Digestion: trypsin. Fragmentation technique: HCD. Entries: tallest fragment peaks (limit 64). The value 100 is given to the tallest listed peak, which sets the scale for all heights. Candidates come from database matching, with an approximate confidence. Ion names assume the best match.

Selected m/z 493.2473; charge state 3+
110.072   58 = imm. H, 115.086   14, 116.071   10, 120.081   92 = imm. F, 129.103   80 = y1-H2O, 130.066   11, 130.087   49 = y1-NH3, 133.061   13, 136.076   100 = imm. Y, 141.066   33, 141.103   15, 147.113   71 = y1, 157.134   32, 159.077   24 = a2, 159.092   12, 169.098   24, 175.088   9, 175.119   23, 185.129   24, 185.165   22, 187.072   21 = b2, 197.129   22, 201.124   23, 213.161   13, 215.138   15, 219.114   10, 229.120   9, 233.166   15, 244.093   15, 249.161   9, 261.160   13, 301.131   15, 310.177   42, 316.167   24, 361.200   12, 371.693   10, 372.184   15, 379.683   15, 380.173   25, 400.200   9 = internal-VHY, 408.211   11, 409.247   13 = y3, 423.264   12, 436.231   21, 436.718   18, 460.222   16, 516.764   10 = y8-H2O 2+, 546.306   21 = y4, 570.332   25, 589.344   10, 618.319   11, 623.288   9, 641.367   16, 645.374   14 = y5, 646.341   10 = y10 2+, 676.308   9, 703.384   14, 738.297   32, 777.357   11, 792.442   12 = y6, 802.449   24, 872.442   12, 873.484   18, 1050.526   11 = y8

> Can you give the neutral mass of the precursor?
The m/z less the proton mass (1.00728), all multiplied by 3, is 1476.720 Da.

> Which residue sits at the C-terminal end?
K, that is, lysine.

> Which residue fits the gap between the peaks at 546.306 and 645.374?
For a gap of 99.068, the match is valine (V), with residue mass 99.068.

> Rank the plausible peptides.
1. ADQLEEFVHYVK (0.99)

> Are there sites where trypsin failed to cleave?
No missed cleavages.

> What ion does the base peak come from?
The ion observed at m/z 136.076 is imm. Y. It represents the immonium ion of tyrosine.

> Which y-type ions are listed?
y1, y3, y4, y5, y6, y8 and y10.